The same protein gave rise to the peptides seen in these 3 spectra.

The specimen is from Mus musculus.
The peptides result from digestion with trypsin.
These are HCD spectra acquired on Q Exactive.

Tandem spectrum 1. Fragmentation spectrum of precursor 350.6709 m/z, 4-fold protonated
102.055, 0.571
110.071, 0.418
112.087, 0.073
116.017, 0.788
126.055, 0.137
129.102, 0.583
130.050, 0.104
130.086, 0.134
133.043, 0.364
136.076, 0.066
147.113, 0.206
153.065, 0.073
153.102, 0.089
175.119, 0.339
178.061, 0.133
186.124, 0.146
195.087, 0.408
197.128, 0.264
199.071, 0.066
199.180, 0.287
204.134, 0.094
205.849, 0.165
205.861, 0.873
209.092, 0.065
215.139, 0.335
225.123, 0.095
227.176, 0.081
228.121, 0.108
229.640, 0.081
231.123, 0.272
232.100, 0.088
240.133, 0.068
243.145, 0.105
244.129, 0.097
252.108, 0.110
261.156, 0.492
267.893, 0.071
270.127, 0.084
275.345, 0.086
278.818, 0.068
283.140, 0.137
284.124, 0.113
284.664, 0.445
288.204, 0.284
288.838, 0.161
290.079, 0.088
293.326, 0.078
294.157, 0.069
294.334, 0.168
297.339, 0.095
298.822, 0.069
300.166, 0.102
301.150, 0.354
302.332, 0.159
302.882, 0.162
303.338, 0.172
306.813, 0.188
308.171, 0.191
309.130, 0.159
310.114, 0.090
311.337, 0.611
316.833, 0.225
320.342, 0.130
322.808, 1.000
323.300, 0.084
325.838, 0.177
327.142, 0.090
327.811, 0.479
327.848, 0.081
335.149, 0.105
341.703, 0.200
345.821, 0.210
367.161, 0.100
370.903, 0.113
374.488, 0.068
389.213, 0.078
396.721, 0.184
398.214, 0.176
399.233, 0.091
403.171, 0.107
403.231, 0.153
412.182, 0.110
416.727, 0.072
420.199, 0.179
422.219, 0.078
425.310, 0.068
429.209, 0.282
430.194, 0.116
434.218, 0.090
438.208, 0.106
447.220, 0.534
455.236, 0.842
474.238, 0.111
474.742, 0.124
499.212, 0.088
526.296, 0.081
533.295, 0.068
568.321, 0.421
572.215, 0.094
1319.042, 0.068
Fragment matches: y1 +K = 147.11, y2 +N = 261.16, y3 +H = 398.21, y4 +G = 455.24, y4++ = 228.12, y5 +L = 568.32, y5++ = 284.66, b2 +KG = 186.12, b3 +D = 301.15, b4 +E = 430.19, y1-H2O = 129.10, y1-NH3 = 130.09, y2-H2O = 243.15, y2-NH3 = 244.13, y4-NH3 = 438.21, y7-H2O++ = 396.72, b3-H2O = 283.14, b3-NH3 = 284.12, b4-H2O = 412.18, b5-H2O = 572.22, int. LGH = 308.17, int. GHN = 309.13, imm. E = 102.06, imm. H = 110.07, imm. C(cam) = 133.04
Call: KGDEC(cam)ELLGHNK
How sure: almost certain

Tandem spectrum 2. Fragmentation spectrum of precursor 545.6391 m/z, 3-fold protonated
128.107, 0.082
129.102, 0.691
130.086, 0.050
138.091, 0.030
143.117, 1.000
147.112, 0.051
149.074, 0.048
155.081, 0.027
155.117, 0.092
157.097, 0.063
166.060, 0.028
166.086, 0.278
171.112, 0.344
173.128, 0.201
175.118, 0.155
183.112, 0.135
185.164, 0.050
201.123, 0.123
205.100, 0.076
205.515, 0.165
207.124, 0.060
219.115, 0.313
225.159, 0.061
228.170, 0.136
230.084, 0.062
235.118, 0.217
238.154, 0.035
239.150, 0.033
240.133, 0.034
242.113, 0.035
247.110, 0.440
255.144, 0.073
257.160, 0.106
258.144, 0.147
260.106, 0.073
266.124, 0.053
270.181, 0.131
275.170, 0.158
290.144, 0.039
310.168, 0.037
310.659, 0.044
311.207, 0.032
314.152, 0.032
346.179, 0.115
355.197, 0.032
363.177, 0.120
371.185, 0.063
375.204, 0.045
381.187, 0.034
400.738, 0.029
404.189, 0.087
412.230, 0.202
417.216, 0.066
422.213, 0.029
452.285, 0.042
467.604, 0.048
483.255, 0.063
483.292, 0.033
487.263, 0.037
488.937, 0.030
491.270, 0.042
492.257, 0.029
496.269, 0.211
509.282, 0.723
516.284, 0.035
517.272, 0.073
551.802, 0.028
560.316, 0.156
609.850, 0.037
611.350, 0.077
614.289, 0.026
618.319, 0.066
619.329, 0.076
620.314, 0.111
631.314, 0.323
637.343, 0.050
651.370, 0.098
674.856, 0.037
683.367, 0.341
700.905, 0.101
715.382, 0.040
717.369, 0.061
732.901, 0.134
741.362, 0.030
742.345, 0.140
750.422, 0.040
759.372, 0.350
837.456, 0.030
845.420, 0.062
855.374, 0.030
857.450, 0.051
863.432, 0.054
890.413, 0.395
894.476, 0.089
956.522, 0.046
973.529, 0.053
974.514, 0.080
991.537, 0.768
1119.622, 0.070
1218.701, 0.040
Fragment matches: y1 +K = 147.11, y2 +Q = 275.17, y2++ = 138.09, y3 +H = 412.23, y4 +P = 509.28, y4++ = 255.14, y5 +Q = 637.34, y6 +I = 750.42, y7 +S = 837.46, y8 +G = 894.48, y9 +P = 991.54, y9++ = 496.27, y10 +K = 1119.62, y10++ = 560.32, y11 +V = 1218.70, y11++ = 609.85, y12++ +M(ox) = 683.37, y13++ +V = 732.90, y13+++ = 488.94, b2 +GL = 171.11, b3 +V = 270.18, b4 +M(ox) = 417.22, b5 +V = 516.28, y1-H2O = 129.10, y1-NH3 = 130.09, y2-H2O = 257.16, y2-NH3 = 258.14, y4-NH3 = 492.26, y5-NH3 = 620.31, y5-NH3++ = 310.66, y9-H2O++ = 487.26, y10-NH3++ = 551.80, y12-CH4SO++ = 651.37, y12-NH3++ = 674.86, y13-CH4SO++ = 700.91, b5-CH4SO = 452.29, b10-NH3++ = 491.27, a2 = 143.12, int. PG = 155.08, int. SI-CO = 173.13, int. SI-H2O = 183.11, int. SI = 201.12, int. PH-CO = 207.12, int. VM(ox)-CO = 219.12, int. VK = 228.17, int. PH = 235.12, int. PGS = 242.11, int. VM(ox) = 247.11, int. HQ = 266.12, int. VM(ox)V = 346.18, int. PGSI = 355.20, int. QPH = 363.18, int. M(ox)VK = 375.20, int. PGSIQ = 483.26
Call: GLVM(ox)VKPGSIQPHQK
How sure: almost certain

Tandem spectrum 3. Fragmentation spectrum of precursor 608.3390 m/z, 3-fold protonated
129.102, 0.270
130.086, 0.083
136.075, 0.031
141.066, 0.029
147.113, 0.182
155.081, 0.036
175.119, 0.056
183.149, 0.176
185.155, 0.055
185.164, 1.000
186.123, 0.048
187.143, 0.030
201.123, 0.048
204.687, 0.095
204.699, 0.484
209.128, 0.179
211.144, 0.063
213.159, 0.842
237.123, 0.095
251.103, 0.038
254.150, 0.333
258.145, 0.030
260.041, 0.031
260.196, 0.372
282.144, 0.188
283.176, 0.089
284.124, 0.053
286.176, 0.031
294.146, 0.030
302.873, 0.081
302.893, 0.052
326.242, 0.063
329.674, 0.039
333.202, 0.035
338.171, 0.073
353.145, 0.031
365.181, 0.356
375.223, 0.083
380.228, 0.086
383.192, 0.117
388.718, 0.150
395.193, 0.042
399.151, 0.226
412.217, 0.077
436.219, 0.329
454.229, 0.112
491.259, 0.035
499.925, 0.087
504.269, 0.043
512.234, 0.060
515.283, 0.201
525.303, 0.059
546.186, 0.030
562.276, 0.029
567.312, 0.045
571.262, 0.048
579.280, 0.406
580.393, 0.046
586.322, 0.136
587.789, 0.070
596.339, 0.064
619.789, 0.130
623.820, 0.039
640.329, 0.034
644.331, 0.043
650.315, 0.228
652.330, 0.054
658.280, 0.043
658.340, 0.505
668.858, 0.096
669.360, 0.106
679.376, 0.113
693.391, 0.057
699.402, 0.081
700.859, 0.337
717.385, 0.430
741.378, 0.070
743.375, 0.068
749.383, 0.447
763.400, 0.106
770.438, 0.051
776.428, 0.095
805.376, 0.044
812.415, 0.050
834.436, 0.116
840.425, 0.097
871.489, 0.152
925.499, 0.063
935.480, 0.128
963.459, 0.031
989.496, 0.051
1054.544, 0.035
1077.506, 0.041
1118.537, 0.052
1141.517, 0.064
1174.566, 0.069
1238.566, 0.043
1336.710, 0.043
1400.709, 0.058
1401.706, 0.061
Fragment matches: y1 +K = 147.11, y2 +L = 260.20, y3 +D = 375.22, y4 +E = 504.27, y6 +PG = 658.34, y6++ = 329.67, y7 +M(ox) = 805.38, y9 +LA = 989.50, y10 +E = 1118.54, y11++ +K = 623.82, y12++ +G = 652.33, y13 +P = 1400.71, y13++ = 700.86, y14++ +P = 749.38, y14+++ = 499.93, b2 +VI = 213.16, b3 +L = 326.24, y1-H2O = 129.10, y1-NH3 = 130.09, y6-H2O = 640.33, y7-CH4SO = 741.38, y8-CH4SO = 812.42, y9-CH4SO = 925.50, y10-CH4SO = 1054.54, y13-CH4SO = 1336.71, y13-CH4SO++ = 668.86, y14-CH4SO++ = 717.39, a2 = 185.16, int. PGK = 283.18, int. PGE = 284.12, int. PPGK = 380.23, int. PGED = 399.15, int. PGKE = 412.22, int. PGEDL = 512.23, int. PGKEL = 525.30, int. PGKELA = 596.34, y13-CH4SO++ isotope = 669.36, y13 isotope = 1401.71
Call: VILPPGKELAM(ox)PGEDLK
How sure: almost certain

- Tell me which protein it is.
  Elongation factor Tu, mitochondrial (Tufm, Q8BFR5).

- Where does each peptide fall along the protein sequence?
  KGDECELLGHNK (286-297), GLVMVKPGSIQPHQK (337-351), VILPPGKELAMPGEDLK (389-405).

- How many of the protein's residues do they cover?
  Together they cover 44 out of 452 residues (10%).